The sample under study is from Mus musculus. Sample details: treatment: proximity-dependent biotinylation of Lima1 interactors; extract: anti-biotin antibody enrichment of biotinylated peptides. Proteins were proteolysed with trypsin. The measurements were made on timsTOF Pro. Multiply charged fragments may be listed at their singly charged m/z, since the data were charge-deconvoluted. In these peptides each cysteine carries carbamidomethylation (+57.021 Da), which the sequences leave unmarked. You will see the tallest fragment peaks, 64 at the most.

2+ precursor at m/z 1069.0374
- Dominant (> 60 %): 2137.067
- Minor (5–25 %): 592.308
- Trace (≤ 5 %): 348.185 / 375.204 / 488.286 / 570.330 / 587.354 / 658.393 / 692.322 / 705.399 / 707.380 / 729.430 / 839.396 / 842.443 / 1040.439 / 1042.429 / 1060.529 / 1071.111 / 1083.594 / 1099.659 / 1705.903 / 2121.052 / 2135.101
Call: TSQDFLFSQLQHLPFSNK (highly likely, 90%)
Theoretical neutral mass: 2136.0640 Da
Precursor mass error: -1.8 ppm
Protein: MKIAA0225 protein (Nup205, Q6ZQG1)
Location: 1145-1162
Taxon: Mus musculus
Residues whose order the peaks leave open: T1-D4, F5-L6, S8-Q9, L10-Q11, P14-F15, S16-K18
Assigned peaks:
348.19  y3+
592.31  y5+
692.32  b6+
705.40  y6+
839.40  b7+
842.44  y7+
1060.53  p-NH3++
1083.59  y9+
1705.90  y14+
2137.07  p+